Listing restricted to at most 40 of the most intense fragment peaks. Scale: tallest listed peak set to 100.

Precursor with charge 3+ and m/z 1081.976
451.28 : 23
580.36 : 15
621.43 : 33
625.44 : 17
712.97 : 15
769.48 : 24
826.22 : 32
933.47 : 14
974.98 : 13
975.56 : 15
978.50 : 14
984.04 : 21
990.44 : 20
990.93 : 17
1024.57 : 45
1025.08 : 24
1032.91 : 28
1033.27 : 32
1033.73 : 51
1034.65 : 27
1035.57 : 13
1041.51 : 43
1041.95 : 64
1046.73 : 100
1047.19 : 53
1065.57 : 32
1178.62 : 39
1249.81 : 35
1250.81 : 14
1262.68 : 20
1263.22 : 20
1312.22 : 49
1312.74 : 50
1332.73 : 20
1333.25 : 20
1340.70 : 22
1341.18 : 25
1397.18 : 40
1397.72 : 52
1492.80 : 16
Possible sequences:
1. [TMTpro]-K[TMTpro]AM[Oxidation]LGDIAILTGGTVISEEVGLK[TMTpro] | confident, 99%
Calculated monoisotopic mass: 3242.8981 Da
Bond coverage: 13 of 22
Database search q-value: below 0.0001
Observed mass: 3242.906 Da
Order not shown by the fragments: K1-A8
Peaks accounted for:
ion	m/z
y1	451.28
y3	621.43
y6	978.50
y7	1065.57
y8	1178.62
y12	1492.80
b8^2	712.97
b9^2	769.48
b10^2	826.22
b13^2	933.47
b14^2	984.04
b15^2	1033.73
b19^2	1262.68
b20^2	1312.74
b21^2	1341.18
b22^2	1397.72
b14-H2O^2	974.98
b15-H2O^2	1024.57

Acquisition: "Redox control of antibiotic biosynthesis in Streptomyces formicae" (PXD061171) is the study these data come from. Species of origin: Streptomyces formicae. Recorded for this sample: material: whole-cell biomass; medium: SFM agar; time: 5 days growth. Enzyme: trypsin. Data were collected with CID fragmentation on Orbitrap Eclipse. Fragments were measured at unit resolution, so match them within 0.5 m/z.